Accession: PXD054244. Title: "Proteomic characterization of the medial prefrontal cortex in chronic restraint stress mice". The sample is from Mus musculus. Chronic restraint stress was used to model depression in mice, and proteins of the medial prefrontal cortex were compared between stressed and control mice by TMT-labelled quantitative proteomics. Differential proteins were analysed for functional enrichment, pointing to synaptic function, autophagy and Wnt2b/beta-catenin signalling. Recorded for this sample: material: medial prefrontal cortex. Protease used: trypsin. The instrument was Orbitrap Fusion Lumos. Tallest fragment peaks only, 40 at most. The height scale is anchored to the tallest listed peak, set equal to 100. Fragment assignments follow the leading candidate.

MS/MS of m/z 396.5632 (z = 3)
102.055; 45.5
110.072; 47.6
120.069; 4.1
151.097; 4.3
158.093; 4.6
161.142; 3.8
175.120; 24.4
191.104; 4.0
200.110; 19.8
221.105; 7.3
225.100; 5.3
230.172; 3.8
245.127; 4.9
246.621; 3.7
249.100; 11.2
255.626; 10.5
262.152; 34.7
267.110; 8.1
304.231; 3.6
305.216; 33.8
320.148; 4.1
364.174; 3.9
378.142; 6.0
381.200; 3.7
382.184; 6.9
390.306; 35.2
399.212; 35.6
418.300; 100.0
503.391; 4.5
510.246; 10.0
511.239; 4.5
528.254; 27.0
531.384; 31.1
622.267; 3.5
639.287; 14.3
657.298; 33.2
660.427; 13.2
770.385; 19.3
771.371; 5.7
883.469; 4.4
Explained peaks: 175.120 -> y1+ | 262.152 -> y2+ | 399.212 -> y3+ | 200.110 -> y3++ | 528.254 -> y4+ | 657.298 -> y5+ | 770.385 -> y6+ | 418.300 -> b1+ | 531.384 -> b2+ | 660.427 -> b3+ | 158.093 -> y1-NH3+ | 245.127 -> y2-NH3+ | 381.200 -> y3-H2O+ | 382.184 -> y3-NH3+ | 191.104 -> y3-H2O++ | 510.246 -> y4-H2O+ | 255.626 -> y4-H2O++ | 639.287 -> y5-H2O+ | 320.148 -> y5-H2O++ | 390.306 -> a1+ | 503.391 -> a2+ | 225.100 -> HS internal | 249.100 -> EH-H2O internal | 267.110 -> EH internal | 102.055 -> immonium E | 110.072 -> immonium H | 305.216 -> tag ion
Assignment: (tmtpro)-LLEEHSR
Estimated probability: 0.98
Close rivals: none
Elemental formula: C45[13C]7H87N13[15N]2O16
Precursor error: +3.9 ppm
Bonds covered: 6 of 6
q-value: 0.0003
Order taken from the database: none